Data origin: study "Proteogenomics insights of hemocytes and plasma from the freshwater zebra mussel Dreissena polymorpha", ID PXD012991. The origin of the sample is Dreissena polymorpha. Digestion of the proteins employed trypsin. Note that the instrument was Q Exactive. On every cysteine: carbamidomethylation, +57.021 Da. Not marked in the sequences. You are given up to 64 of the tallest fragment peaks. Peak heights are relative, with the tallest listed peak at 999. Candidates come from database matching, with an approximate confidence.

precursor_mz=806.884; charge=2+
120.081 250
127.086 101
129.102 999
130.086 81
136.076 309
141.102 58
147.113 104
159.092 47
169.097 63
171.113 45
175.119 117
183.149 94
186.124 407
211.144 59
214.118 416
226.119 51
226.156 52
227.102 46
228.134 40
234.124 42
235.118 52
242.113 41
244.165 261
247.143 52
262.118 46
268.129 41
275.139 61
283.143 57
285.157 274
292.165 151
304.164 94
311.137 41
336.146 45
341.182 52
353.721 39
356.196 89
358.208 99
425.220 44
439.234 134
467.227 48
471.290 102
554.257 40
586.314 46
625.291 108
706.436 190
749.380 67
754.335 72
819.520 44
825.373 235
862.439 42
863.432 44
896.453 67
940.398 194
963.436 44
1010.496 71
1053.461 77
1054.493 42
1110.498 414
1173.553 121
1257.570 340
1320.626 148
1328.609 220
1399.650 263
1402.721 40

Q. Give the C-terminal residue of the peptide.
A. R, arginine.

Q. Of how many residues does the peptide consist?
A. 15 residues in total.

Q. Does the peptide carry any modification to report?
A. None to report.

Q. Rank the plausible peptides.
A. NVAAFGLDAEAEYSR 0.99

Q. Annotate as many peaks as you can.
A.
175.119 → y1
554.257 → y4
625.291 → y5
754.335 → y6
825.373 → y7
940.398 → y8
1110.498 → y10
1257.570 → y11
1328.609 → y12
1399.650 → y13
214.118 → b2
285.157 → b3
356.196 → b4
268.129 → b3-17
186.124 → a2
171.113 → internal VA
120.081 → imm F
136.076 → imm Y

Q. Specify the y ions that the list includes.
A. y1, y4, y5, y6, y7, y8, y10, y11, y12 and y13.

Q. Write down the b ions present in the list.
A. b2, b3 and b4.

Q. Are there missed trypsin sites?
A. No.